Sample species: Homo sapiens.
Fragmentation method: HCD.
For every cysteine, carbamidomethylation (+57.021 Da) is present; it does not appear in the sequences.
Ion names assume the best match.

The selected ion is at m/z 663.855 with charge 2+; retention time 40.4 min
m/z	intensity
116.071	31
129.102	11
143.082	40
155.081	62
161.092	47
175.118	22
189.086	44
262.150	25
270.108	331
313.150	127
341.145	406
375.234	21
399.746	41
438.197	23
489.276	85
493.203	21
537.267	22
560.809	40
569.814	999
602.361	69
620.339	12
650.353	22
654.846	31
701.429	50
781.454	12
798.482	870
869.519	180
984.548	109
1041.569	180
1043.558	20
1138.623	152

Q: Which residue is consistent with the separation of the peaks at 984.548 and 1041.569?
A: Measured gap 57.021 versus residue mass 57.021: a match to glycine (G).

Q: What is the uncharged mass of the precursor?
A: 1325.695 Da, found by subtracting 1.00728 from the m/z and multiplying the difference by 2.

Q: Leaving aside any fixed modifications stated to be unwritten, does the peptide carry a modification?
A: No, none to report.

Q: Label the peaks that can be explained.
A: int(PG) = 155.081, a2 = 161.092, y1 = 175.118, b2 = 189.086, y2 = 262.150, int(PGD) = 270.108, int(PGDA) = 341.145, y3 = 375.234, y7²⁺ = 399.746, int(PGDAP) = 438.197, y4 = 489.276, int(PGDAPV) = 537.267, y11-H2O²⁺ = 560.809, y11²⁺ = 569.814, y5 = 602.361, y12²⁺ = 620.339, parent-H2O²⁺ = 654.846, y6 = 701.429, y7-NH3 = 781.454, y7 = 798.482, y8 = 869.519, y9 = 984.548, y10 = 1041.569, y11 = 1138.623

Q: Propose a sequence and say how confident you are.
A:
- STPGDAPVINLSR: 99%

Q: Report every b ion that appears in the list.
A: b2.

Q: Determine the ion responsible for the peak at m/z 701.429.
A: The identity of the m/z 701.429 peak is y6: the last 6 residues (VINLSR), charge 1+.